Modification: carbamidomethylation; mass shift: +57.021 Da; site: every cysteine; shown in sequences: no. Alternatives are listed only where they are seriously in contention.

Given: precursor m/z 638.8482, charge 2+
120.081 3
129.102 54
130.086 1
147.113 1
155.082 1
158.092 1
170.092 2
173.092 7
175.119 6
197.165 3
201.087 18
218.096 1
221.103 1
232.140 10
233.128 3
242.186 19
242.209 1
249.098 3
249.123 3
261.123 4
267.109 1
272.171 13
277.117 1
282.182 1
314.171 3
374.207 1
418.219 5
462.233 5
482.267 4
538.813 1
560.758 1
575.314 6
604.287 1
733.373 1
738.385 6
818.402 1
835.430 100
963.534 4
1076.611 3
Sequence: AELKPYITEGR
Confidence: 99%
Alternative assignments: none
Elemental formula: C57H93N15O18
Monoisotopic mass: 1275.6823 Da
Matched intensity: 69%
Bond coverage: 8 of 10
From protein: Oxidoreductase NAD-binding domain-containing protein 1 (OXNAD1, Q96HP4)
Location: 254-264
Residues the ladder does not order: A1-E2, T8-E9
Peak assignments: 158.092 -> y1-17, 173.092 -> a2, 175.119 -> y1, 201.087 -> b2, 232.140 -> y2, 233.128 -> int(PY-28), 242.186 -> int(LK), 261.123 -> int(PY), 314.171 -> b3, 374.207 -> int(PYI), 418.219 -> y7(2+), 462.233 -> y4, 482.267 -> y8(2+), 538.813 -> y9(2+), 575.314 -> y5, 738.385 -> y6, 818.402 -> y7-17, 835.430 -> y7, 963.534 -> y8, 1076.611 -> y9

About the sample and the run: Species sampled: Homo sapiens. Fragmentation was carried out by HCD.